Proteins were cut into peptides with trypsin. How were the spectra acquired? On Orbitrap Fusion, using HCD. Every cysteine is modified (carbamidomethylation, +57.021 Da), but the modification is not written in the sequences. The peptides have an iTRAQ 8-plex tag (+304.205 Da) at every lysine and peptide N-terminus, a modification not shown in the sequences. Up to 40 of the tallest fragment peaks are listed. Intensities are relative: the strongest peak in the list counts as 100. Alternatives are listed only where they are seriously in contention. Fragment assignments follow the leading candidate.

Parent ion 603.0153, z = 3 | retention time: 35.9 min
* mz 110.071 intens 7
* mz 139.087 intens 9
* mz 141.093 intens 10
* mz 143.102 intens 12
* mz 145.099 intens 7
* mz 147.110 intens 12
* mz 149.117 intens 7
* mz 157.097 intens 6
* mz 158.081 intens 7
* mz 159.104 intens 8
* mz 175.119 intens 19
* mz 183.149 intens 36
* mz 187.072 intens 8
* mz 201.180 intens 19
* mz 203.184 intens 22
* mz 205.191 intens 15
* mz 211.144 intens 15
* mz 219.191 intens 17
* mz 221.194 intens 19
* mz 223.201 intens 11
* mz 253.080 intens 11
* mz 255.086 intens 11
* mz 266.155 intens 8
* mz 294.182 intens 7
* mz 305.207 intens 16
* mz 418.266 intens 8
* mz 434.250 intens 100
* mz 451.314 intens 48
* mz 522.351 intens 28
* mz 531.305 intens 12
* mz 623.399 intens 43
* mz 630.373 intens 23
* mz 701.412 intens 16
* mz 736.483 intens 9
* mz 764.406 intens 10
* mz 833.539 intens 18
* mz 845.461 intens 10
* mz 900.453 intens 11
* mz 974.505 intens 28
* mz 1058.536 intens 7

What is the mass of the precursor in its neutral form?
1806.024 Da. Working: subtract the proton mass 1.00728 from the m/z, then multiply by 3.

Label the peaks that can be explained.
183.15 -> internal-PL-28 | 187.07 -> internal-GE | 211.14 -> internal-PL | 434.25 -> b(1) | 451.31 -> y(1) | 522.35 -> y(2) | 531.31 -> b(2) | 623.40 -> y(3) | 630.37 -> b(3) | 701.41 -> b(4) | 736.48 -> y(4) | 833.54 -> y(5) | 845.46 -> b(6) | 974.51 -> b(7)

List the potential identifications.
EPVASGEPLTAK
Probability correct: 99%